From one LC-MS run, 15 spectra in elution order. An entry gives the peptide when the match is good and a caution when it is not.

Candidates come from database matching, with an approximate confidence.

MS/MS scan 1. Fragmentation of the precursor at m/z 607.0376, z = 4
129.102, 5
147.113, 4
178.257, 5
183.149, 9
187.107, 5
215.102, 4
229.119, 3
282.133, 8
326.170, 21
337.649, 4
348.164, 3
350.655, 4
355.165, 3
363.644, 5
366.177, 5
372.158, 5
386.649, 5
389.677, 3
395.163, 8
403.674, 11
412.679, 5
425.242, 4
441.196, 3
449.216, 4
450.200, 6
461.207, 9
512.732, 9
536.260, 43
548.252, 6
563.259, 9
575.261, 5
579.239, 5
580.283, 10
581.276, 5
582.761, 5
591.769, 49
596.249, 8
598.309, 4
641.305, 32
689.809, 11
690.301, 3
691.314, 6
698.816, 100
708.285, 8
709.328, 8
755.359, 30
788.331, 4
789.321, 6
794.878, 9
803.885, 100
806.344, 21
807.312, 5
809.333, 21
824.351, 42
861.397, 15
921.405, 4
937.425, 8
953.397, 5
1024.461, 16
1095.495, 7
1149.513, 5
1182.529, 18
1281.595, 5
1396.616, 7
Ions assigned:
147.11	y1
450.20	y3
579.24	y4
708.29	y5
809.33	y6
937.43	y7
1024.46	y8
512.73	y8^2
1095.50	y9
548.25	y9^2
1182.53	y10
591.77	y10^2
229.12	b2
129.10	y1-H2O
582.76	y10-H2O^2
441.20	b4-NH3
326.17	internal-DPL
Best hit: EVQTTQDPLDISASKTEEC[+71.0371]EK picked at isotope +3 (tentative, 50%) or EVQ[+0.9840]TTQDPLDISASKTEEC[+71.0371]EK picked at isotope +2 (speculative, 30%) or EVQTTQ[+0.9840]DPLDISASKTEEC[+71.0371]EK picked at isotope +2 (speculative, 10%)
The extra dalton could be deamidation or an isotope peak.
Neutral mass: 2424.121 Da (M+3 peak)

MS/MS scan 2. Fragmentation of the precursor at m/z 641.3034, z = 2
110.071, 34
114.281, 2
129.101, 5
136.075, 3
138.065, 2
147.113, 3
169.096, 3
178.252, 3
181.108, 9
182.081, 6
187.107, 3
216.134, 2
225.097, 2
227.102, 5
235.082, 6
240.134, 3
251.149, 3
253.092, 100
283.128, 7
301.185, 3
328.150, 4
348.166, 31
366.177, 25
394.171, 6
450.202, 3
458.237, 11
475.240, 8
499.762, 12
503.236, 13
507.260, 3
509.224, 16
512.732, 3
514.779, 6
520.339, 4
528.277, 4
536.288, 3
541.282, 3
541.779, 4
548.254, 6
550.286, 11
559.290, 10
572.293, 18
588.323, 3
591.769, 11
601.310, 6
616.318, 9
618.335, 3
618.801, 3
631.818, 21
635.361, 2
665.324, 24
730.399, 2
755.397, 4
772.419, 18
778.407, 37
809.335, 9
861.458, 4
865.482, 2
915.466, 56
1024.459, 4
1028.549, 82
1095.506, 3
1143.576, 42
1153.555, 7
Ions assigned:
147.11	y1
450.20	y3
809.34	y6
1024.46	y8
512.73	y8^2
1095.51	y9
548.25	y9^2
591.77	y10^2
187.11	b2
129.10	y1-H2O
169.10	b2-H2O
240.13	b3-H2O
Best hit: VSASKTEEC[+71.0371]EK (fair, 80%) or something unlisted (speculative, 20%)
Neutral mass: 1280.592 Da

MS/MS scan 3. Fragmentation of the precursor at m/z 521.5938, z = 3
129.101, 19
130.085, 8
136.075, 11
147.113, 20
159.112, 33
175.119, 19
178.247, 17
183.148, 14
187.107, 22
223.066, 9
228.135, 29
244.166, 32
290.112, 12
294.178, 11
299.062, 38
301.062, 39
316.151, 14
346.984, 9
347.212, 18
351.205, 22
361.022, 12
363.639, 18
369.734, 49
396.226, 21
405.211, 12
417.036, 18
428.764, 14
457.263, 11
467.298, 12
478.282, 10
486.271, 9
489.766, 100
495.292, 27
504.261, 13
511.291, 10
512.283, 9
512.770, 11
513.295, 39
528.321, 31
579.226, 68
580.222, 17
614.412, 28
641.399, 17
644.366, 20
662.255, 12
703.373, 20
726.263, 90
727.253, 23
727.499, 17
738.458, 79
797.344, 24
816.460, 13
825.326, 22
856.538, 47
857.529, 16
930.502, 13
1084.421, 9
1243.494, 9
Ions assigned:
147.11	y1
244.17	y2
528.32	y5
641.40	y6
738.46	y7
369.73	y7^2
579.23	b5
290.11	b5^2
726.26	b6
363.64	b6^2
825.33	b7
130.09	y1-NH3
511.29	y5-NH3
512.77	y10-NH3^2
396.23	internal-PIAN
495.29	internal-PIANV
Best hit: RSM[+31.9898]DGM[+15.9949]VPIANVPK (good, 85%) or something unlisted (speculative, 15%)
Theoretical neutral mass: 1561.7592 Da; Precursor error: +0.2 ppm; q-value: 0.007; Neutral mass: 1561.760 Da

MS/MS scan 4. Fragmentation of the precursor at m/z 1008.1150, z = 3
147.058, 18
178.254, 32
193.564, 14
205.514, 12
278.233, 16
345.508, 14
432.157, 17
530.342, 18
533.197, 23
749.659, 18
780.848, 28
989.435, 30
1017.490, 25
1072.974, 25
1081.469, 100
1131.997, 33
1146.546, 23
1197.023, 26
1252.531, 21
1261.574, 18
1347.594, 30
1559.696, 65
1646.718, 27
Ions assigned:
530.34	y4
1017.49	y9
1146.55	y10
1347.59	y12
1646.72	y15
989.44	y18^2
1081.47	y20^2
1132.00	y21^2
1559.70	b14
1072.97	y20-NH3^2
533.20	internal-C[+71.0371]QET
Best hit: VDLC[+71.0371]QETPSTETSPDSNEGGDEEQKVR picked at isotope +1 (good, 90%)
Neutral mass: 3021.323 Da (M+1 peak)

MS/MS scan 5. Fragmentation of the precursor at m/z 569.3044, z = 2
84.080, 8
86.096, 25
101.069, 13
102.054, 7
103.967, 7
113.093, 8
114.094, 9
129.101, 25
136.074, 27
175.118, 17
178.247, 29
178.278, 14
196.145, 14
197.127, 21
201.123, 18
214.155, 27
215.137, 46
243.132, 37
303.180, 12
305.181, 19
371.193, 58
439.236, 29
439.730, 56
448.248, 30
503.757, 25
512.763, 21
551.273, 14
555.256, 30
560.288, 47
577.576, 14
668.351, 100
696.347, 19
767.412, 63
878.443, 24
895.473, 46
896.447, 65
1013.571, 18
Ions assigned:
175.12	y1
303.18	y2
555.26	y4
668.35	y5
767.41	y6
895.47	y7
448.25	y7^2
512.76	y8^2
243.13	b2
371.19	b3
878.44	y7-NH3
439.24	y7-H2O^2
439.73	y7-NH3^2
503.76	y8-H2O^2
215.14	a2
560.29	prec-H2O^2
86.10	L/I immonium
101.07	Q immonium
102.05	E immonium
Best hit: LEQVLDHQR (firm, 99%)
Theoretical neutral mass: 1136.5938 Da; Precursor error: +0.4 ppm; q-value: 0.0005; Neutral mass: 1136.594 Da

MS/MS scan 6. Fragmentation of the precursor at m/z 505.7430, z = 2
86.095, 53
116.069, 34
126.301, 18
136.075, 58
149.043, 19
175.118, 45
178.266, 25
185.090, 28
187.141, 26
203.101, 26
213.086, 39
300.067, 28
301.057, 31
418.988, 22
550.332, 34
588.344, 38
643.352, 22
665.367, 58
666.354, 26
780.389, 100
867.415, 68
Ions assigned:
116.07	y1
185.09	b2
665.37	b7
780.39	b8
213.09	y2-H2O
86.10	L/I immonium
Best hit: SPALPQADDP (fair, 65%) or something unlisted (speculative, 35%)
Neutral mass: 1009.471 Da

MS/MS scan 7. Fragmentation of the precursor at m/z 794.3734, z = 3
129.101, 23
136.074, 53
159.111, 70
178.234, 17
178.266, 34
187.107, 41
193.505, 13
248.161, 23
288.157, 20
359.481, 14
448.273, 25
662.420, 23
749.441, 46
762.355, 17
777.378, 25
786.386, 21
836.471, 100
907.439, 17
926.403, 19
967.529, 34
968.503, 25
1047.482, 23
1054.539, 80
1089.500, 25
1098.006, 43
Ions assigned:
248.16	y2
448.27	y4
662.42	y6
749.44	y7
836.47	y8
967.53	y9
1054.54	y10
1047.48	y19^2
1098.01	y20^2
187.11	b2
288.16	b3
129.10	y1-H2O
1089.50	y20-NH3^2
159.11	a2
136.07	Y immonium
Best hit: SVTDQDSKDSTYSMSSTLSLTK (good, 90%)
Theoretical neutral mass: 2380.0952 Da; Precursor error: +1.3 ppm; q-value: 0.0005; Neutral mass: 2380.098 Da

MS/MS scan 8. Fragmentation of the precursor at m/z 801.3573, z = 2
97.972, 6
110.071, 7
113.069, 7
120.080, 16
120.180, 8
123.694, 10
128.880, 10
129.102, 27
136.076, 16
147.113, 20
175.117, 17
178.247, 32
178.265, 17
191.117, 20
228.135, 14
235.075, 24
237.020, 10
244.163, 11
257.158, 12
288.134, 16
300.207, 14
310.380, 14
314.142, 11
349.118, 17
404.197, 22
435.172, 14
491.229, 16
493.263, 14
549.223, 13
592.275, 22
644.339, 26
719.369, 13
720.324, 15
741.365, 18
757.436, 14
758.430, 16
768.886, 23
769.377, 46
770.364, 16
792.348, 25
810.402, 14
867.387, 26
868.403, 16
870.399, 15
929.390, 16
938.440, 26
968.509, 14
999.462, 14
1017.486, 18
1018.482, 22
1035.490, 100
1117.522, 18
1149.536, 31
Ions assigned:
404.20	y3
491.23	y4
592.28	y5
720.32	y6
867.39	y7
938.44	y8
1035.49	y9
1149.54	y10
1017.49	y9-H2O
1018.48	y9-NH3
288.13	b3-H2O
435.17	b4-H2O
549.22	b5-H2O
191.12	a2
792.35	prec-H2O^2
235.08	internal-SM[+15.9949]
349.12	internal-SM[+15.9949]N
110.07	H immonium
120.08	F immonium
Best hit: AFSM[+15.9949]NPAFQTSHTF (firm, 99%)
Theoretical neutral mass: 1600.6980 Da; Precursor error: +1.3 ppm; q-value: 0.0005; Neutral mass: 1600.700 Da

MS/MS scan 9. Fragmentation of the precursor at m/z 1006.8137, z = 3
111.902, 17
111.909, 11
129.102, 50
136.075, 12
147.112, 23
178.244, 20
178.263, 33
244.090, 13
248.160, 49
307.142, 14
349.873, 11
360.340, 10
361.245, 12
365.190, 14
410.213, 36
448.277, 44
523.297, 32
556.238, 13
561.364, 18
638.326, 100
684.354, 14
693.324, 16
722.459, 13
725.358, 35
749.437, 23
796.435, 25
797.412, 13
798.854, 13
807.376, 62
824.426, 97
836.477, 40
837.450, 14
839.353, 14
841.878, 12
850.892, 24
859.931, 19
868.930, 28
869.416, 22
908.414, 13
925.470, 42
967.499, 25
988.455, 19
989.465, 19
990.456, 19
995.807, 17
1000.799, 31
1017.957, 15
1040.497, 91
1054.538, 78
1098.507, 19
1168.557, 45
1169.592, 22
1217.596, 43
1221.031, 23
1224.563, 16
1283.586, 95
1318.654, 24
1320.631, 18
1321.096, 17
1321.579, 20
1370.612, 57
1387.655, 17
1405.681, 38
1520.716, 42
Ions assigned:
147.11	y1
248.16	y2
361.25	y3
448.28	y4
561.36	y5
749.44	y7
836.48	y8
967.50	y9
1054.54	y10
1217.60	y11
1318.65	y12
1405.68	y13
1520.72	y14
410.21	b4
523.30	b5
638.33	b6
725.36	b7
824.43	b8
925.47	b9
1040.50	b10
1168.56	b11
1283.59	b12
1370.61	b13
807.38	b15^2
850.89	b16^2
129.10	y1-H2O
1387.66	y13-H2O
798.85	b15-NH3^2
841.88	b16-H2O^2
1017.96	b19-NH3^2
1221.03	b23-NH3^2
1321.10	b25-NH3^2
796.44	a8
1000.80	prec-H2O^3
244.09	internal-DQ
136.08	Y immonium
Best hit: RD[-18.0106]GVLDSVTDQDSKDSTYSMSSTLSLTK (good, 85%) or something unlisted (speculative, 15%)
Theoretical neutral mass: 3017.4135 Da; Precursor error: +1.9 ppm; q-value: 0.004; Neutral mass: 3017.419 Da

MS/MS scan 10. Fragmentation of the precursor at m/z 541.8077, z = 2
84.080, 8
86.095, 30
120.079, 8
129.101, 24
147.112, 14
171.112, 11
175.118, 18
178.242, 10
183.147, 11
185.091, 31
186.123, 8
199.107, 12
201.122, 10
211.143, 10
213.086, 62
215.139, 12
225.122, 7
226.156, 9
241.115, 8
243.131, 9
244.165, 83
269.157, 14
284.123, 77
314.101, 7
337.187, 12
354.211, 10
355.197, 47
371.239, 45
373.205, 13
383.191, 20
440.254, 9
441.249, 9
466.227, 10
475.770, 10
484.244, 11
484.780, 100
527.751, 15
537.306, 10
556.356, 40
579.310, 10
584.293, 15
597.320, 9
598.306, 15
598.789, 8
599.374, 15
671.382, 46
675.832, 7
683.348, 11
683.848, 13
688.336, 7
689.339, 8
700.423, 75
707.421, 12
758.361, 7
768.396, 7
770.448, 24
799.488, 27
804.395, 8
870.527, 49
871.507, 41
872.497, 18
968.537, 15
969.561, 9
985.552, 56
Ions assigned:
147.11	y1
244.17	y2
373.21	y3
599.37	y5
700.42	y6
799.49	y7
870.53	y8
985.55	y9
213.09	b2
284.12	b3
383.19	b4
484.24	b5
597.32	b6
129.10	y1-H2O
226.16	y2-H2O
355.20	y3-H2O
968.54	y9-NH3
466.23	b5-H2O
579.31	b6-H2O
185.09	a2
171.11	internal-AV
201.12	internal-VT
215.14	internal-TI
225.12	internal-IE-H2O
243.13	internal-IE
84.08	K-NH3 immonium
86.10	L/I immonium
Best hit: PDAVTIIEPK (firm, 99%)
Theoretical neutral mass: 1081.6019 Da; Precursor error: -1.0 ppm; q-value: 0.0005; Neutral mass: 1081.601 Da

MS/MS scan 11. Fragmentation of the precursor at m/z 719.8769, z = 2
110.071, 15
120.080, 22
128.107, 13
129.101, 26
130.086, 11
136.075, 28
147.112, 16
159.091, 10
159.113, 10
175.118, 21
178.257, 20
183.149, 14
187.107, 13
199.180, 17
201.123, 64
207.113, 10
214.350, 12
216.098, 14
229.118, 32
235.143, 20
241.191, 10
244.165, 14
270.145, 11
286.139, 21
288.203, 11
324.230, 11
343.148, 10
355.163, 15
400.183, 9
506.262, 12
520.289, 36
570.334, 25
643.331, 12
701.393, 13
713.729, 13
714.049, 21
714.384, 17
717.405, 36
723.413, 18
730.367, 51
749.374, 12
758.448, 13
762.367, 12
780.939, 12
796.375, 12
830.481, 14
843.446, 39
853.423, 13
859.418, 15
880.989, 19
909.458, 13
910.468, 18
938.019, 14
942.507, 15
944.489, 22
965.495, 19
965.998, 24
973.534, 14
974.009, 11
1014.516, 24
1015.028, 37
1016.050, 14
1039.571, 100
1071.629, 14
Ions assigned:
175.12	y1
288.20	y2
643.33	y5
730.37	y6
843.45	y7
942.51	y8
1039.57	y9
520.29	y9^2
229.12	b2
286.14	b3
400.18	b4
909.46	b9-H2O
201.12	a2
110.07	H immonium
Best hit: DLGNPVLSMHSIR (firm, 99%)
Theoretical neutral mass: 1437.7398 Da; Precursor error: -0.4 ppm; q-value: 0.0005; Neutral mass: 1437.739 Da

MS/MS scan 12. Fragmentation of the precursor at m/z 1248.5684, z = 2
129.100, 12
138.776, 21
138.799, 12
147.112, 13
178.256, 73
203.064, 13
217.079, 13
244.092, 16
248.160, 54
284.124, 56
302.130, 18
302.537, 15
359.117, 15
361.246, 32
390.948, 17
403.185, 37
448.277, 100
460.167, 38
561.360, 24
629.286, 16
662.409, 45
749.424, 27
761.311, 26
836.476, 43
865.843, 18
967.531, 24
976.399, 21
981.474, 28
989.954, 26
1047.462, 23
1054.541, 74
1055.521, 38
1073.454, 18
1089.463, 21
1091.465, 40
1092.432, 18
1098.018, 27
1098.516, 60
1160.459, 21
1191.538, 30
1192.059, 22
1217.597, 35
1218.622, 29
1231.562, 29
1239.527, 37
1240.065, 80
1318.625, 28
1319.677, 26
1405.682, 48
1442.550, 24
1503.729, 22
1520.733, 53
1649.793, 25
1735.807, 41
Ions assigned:
147.11	y1
248.16	y2
361.25	y3
448.28	y4
561.36	y5
662.41	y6
836.48	y8
967.53	y9
1054.54	y10
1217.60	y11
1405.68	y13
1520.73	y14
989.95	y18^2
1047.46	y19^2
1098.02	y20^2
203.06	b2
302.13	b3
403.19	b4
1091.47	b10
129.10	y1-H2O
981.47	y18-NH3^2
284.12	b3-H2O
1073.45	b10-H2O
1160.46	b11-H2O
865.84	b16-NH3^2
1240.07	prec-NH3^2
244.09	internal-DQ
359.12	internal-DQD
460.17	internal-TDQD
1098.52	y20^2+i
Best hit: DSVTDQDSKDSTYSMSSTLSLTK (firm, 99%)
Theoretical neutral mass: 2495.1221 Da; Precursor error: +0.1 ppm; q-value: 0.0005; Neutral mass: 2495.122 Da

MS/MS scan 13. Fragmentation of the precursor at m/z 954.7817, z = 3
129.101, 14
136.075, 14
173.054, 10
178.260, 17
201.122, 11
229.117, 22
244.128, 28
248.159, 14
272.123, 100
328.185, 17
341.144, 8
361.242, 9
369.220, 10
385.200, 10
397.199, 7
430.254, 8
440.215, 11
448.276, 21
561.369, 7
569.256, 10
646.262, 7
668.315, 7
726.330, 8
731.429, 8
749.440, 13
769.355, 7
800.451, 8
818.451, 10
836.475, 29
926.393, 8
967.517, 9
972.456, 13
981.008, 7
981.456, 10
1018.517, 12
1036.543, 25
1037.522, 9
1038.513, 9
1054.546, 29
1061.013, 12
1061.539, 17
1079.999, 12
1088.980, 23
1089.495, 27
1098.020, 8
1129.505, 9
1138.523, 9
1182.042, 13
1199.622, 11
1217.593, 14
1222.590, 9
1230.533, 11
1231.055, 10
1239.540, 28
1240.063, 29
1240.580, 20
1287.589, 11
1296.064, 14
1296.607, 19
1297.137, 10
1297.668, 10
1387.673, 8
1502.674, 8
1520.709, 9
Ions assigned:
248.16	y2
361.24	y3
448.28	y4
561.37	y5
749.44	y7
836.48	y8
967.52	y9
1054.55	y10
1217.59	y11
1520.71	y14
1088.98	y20^2
1138.52	y21^2
1182.04	y22^2
1239.54	y23^2
173.05	b2
272.12	b3
385.20	b4
769.36	b8
129.10	y1-H2O
731.43	y7-H2O
818.45	y8-H2O
1036.54	y10-H2O
1037.52	y10-NH3
1387.67	y13-H2O
1502.67	y14-H2O
981.46	y18-NH3^2
1080.00	y20-H2O^2
1129.51	y21-H2O^2
1230.53	y23-H2O^2
1231.06	y23-NH3^2
1287.59	y24-NH3^2
569.26	b6-H2O
668.32	b7-H2O
244.13	a3
201.12	internal-LS
229.12	internal-LD
328.19	internal-VLD
136.08	Y immonium
Best hit: DGVLDSVT[-18.0106]DQDSKDSTYSMSSTLSLTK (speculative, 15%) or DGVLDSVTDQDS[-18.0106]KDSTYSMSSTLSLTK (speculative, 15%) or DGVLDSVTDQDSKDST[-18.0106]YSMSSTLSLTK (speculative, 15%) or DGVLDSVTDQDSKDS[-18.0106]TYSMSSTLSLTK (speculative, 15%) or something unlisted (tentative, 40%)
Positional isomers that this scan does not fully resolve.
Neutral mass: 2861.323 Da

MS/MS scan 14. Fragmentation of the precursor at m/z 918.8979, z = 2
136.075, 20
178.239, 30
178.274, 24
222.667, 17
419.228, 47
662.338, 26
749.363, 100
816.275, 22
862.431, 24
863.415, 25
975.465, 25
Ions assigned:
749.36	b6
862.43	b7
136.08	Y immonium
Best hit: DNVRYTLENDPEEGAD (speculative, 35%) or something unlisted (fair, 65%)
Neutral mass: 1835.781 Da

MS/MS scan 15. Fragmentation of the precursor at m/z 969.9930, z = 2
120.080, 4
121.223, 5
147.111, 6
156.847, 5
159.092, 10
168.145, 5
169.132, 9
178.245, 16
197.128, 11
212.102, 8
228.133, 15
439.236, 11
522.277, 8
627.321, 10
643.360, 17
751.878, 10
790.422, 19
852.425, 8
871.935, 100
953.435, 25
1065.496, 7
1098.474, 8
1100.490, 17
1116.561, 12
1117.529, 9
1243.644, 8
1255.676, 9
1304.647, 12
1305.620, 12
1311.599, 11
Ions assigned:
147.11	y1
643.36	y5
790.42	y6
1116.56	y9
1304.65	y11
871.94	y15^2
197.13	b2
522.28	b5
169.13	a2
212.10	internal-PN
439.24	internal-PPML
627.32	internal-PPMLTS
120.08	F immonium
159.09	W immonium
Best hit: PVPPMLTSPNDFPNWVK (good, 90%)
Theoretical neutral mass: 1937.9710 Da; Precursor error: +0.3 ppm; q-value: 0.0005; Neutral mass: 1937.971 Da

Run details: Yeast (Saccharomyces cerevisiae) strains expressing HA-tagged Tom40 or a Tom40-18 variant were compared with a pdr5-deletion strain carrying the empty p426-ADH vector, four replicates each. The design likely probes proteins associated with the mitochondrial outer membrane translocase Tom40. Conditions of this sample: organism: Saccharomyces cerevisiae. Proteins were subjected to digestion with trypsin. Fragmentation mode: HCD.